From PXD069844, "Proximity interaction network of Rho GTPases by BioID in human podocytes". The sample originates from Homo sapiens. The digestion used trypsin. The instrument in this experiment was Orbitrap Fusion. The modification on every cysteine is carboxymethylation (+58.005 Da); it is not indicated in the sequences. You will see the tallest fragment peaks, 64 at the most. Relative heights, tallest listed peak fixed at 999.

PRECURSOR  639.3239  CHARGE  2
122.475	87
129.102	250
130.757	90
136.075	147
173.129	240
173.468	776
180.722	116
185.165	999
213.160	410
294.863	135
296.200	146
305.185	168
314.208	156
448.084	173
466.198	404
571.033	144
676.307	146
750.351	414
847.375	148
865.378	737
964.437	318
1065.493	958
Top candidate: VITVDGNICTGK, 99%
PTMs: only the fixed ones; Precursor mass error: -0.0 ppm; Matched intensity: 73%; Taxon: Homo sapiens; Observed mass: 1276.633 Da; Order taken from the database: V1-I2, G6-I8, T10-K12
Assignments:
y1-H2O: 129.102
a2: 185.165
b2: 213.160
b3-H2O: 296.200
y3: 305.185
b3: 314.208
y4: 466.198
y6-NH3: 676.307
y7: 750.351
y8-H2O: 847.375
y8: 865.378
y9: 964.437
y10: 1065.493